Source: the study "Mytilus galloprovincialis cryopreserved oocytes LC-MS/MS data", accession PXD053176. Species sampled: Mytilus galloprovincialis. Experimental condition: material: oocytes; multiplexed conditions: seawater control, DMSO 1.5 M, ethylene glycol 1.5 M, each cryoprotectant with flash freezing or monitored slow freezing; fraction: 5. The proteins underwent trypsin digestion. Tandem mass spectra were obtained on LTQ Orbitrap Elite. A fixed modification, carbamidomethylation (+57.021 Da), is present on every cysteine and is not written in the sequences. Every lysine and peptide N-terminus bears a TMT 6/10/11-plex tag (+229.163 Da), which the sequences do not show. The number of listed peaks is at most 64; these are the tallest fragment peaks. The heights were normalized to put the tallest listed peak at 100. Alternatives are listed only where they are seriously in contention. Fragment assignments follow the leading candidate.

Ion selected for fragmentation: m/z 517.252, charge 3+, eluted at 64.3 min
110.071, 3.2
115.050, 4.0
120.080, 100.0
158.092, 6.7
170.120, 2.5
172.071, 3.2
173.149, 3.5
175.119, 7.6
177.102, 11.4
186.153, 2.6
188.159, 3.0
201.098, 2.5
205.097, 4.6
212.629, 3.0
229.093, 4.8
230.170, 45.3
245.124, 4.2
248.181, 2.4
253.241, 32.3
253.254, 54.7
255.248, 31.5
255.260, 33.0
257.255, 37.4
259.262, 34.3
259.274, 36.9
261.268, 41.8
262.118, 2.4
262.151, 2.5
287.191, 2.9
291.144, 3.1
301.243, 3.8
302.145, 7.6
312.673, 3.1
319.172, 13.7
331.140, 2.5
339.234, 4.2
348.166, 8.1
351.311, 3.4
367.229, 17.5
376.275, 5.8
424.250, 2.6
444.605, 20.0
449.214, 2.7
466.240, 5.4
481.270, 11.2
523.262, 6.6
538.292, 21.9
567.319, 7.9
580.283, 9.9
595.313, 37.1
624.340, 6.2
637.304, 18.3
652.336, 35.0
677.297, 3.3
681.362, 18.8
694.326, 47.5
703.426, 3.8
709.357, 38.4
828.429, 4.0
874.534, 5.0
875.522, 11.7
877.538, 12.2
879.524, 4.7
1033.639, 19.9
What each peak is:
110.071,imm(H)
115.050,internal-GG
120.080,imm(F)
158.092,y1-NH3
172.071,internal-GGG
175.119,y1
177.102,internal-GF-CO
205.097,internal-GF
212.629,b2++
229.093,internal-GGGG
230.170,tag ion
245.124,y2-NH3
262.118,internal-GGF
262.151,y2
302.145,y3-NH3
319.172,y3
339.234,a1
367.229,b1
424.250,b2
449.214,y4-NH3
466.240,y4
481.270,b3
523.262,y5
538.292,b4
567.319,a5
580.283,y6
595.313,b5
624.340,a6
637.304,y7
652.336,b6
677.297,y8-NH3
681.362,a7
694.326,y8
709.357,b7
Possible sequences: {"HGGGGGGFGGGGFGSR": "almost certain, 99%"}
Modifications: only the fixed ones; Formula: C63[13C]4H97N22[15N]O20; Calculated mass: 1548.7385 Da; Intensity explained: 55%; Bonds covered: 15 of 15; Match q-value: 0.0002; Source protein: Keratin, type II cytoskeletal 2 epidermal (KRT2, P35908); Residues the ladder does not order: none